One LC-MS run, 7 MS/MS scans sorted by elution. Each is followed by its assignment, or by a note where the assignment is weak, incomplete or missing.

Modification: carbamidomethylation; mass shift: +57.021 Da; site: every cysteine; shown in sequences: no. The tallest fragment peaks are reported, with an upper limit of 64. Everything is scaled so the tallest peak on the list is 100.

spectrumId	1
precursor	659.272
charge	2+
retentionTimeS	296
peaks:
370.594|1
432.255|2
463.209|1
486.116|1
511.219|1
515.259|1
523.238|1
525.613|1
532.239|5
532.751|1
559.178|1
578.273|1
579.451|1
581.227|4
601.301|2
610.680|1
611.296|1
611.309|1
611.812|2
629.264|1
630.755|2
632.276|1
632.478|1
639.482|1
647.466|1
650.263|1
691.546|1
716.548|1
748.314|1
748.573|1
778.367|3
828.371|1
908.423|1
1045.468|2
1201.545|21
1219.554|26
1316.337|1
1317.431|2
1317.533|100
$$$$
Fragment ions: [(432.26, "y3"), (778.37, "y7"), (581.23, "y10++"), (630.76, "y11++"), (532.24, "y10-H3PO4++"), (650.26, "precursor-H2O++"), (1317.53, "precursor")]
Proposed sequence: GVS[Phospho]SESSGDREK [45%] / GVSS[Phospho]ESSGDREK [40%]

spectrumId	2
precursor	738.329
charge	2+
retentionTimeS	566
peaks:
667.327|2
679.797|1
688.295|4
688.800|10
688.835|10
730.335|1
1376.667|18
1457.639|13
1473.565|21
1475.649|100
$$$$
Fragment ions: [(1475.65, "precursor")]
Proposed sequence: ERTSTSSSS[Phospho]VQAR [10%] / ERTS[Phospho]TSSSSVQAR [10%] / ERTSTSSS[Phospho]SVQAR [10%] / ERTSTSS[Phospho]SSVQAR [10%]

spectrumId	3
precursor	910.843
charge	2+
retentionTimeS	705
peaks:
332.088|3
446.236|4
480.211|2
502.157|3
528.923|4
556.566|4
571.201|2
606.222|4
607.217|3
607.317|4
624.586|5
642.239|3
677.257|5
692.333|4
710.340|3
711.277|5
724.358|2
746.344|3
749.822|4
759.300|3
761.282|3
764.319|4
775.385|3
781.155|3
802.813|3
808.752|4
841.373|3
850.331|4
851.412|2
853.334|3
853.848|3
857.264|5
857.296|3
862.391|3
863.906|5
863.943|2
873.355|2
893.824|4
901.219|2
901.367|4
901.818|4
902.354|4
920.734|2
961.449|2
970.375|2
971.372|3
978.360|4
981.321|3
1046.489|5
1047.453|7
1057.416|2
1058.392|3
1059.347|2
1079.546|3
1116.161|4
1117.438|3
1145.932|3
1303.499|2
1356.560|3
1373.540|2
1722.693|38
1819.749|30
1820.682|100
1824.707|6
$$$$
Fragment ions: [(446.24, "y4"), (746.34, "y7"), (970.38, "y9"), (1373.54, "y14"), (606.22, "b6"), (677.26, "b7"), (480.21, "y10-H3PO4++"), (502.16, "b5-NH3"), (1820.68, "precursor"), (971.37, "y9 M+1")]
Proposed sequence: MSDNASASSGS[Phospho]DQGPSSR [65%] / MSDNASASS[Phospho]GSDQGPSSR [10%] / MSDNASASSGSDQGPS[Phospho]SR [5%] / MSDNASASSGSDQGPSS[Phospho]R [5%]

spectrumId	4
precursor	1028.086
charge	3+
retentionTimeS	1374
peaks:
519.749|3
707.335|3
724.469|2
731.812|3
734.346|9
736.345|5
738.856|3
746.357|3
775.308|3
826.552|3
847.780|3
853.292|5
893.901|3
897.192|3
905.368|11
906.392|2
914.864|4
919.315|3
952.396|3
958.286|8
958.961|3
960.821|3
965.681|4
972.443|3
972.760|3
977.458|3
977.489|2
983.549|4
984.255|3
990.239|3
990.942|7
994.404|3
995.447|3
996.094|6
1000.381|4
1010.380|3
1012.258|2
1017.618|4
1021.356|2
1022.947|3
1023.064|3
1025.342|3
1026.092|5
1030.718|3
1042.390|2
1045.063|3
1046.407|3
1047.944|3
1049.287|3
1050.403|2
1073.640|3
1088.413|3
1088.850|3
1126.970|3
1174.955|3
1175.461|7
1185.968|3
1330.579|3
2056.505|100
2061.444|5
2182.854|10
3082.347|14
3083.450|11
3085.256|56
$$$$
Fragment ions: [(734.35, "y8"), (977.46, "y11"), (1330.58, "y14"), (853.29, "b7"), (1174.96, "b22++"), (1175.46, "b22++ M+1")]
Proposed sequence: EDKS[Phospho]PSEESAPTTSPESVS[Phospho]GSVPSSGSSGR [20%] / EDKS[Phospho]PSEESAPTTS[Phospho]PESVSGSVPSSGSSGR [15%] / EDKS[Phospho]PSEESAPTTSPES[Phospho]VSGSVPSSGSSGR [5%]

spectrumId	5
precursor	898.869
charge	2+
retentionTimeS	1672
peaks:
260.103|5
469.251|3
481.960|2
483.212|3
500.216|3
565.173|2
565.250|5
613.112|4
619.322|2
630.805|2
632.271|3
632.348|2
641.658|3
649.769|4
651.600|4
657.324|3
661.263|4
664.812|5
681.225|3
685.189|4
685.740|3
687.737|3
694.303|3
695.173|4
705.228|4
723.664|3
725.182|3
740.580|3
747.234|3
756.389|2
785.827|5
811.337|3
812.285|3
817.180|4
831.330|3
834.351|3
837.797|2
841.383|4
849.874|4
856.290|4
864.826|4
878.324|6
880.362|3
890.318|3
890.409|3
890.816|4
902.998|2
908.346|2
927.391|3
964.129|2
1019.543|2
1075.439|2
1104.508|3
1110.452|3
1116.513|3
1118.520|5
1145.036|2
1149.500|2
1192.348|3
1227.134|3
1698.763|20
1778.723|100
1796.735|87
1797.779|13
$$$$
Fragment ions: [(661.26, "y4"), (1116.51, "y9"), (785.83, "y12++"), (834.35, "y13++"), (500.22, "b4"), (681.23, "b5"), (849.87, "precursor-H3PO4++"), (1796.74, "precursor")]
Proposed sequence: EPCIT[Phospho]PSGITY[Phospho]DRK [60%] / EPCIT[Phospho]PSGIT[Phospho]YDRK [10%] / EPCITPSGIT[Phospho]Y[Phospho]DRK [5%] / EPCIT[Phospho]PS[Phospho]GITYDRK [5%]

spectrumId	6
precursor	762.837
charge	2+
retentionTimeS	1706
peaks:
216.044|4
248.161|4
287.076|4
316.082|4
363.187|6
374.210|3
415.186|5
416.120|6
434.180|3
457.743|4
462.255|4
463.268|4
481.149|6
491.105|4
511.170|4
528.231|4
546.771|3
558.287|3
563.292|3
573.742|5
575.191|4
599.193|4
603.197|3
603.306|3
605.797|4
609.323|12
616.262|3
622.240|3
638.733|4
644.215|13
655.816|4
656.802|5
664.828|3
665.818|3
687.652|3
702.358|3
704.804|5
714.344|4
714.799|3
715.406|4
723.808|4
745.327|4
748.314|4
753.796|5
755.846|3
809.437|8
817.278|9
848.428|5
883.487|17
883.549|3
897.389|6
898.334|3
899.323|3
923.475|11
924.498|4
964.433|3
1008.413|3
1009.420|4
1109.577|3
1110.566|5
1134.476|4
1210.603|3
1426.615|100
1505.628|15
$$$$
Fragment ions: [(248.16, "y2"), (363.19, "y3"), (462.26, "y4"), (609.32, "y5"), (809.44, "y7"), (923.48, "y8"), (1210.60, "y11"), (605.80, "y11++"), (416.12, "b3"), (817.28, "b7"), (546.77, "y10-NH3++"), (898.33, "b8-H2O"), (899.32, "b8-NH3"), (216.04, "a1"), (287.08, "a2")]
Proposed sequence: Y[Phospho]ATGENTVFVDTK [98%]

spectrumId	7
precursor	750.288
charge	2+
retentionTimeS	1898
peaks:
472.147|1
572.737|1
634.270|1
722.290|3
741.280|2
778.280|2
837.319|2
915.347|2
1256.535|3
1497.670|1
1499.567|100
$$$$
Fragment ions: [(778.28, "y5"), (915.35, "y6"), (1256.54, "y9"), (472.15, "b3"), (722.29, "b5"), (837.32, "b6"), (741.28, "precursor-H2O++"), (1499.57, "precursor")]
Proposed sequence: Y[Phospho]LDLHDCY[Phospho]LK [90%]

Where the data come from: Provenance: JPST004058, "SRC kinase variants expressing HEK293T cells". The sample analysed here came from Homo sapiens. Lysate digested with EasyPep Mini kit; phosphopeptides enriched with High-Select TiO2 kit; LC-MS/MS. Sample conditions: strain: HEK293T; material: cell lysate; extract: TiO2 phosphopeptide enrichment. Digestion enzyme: trypsin.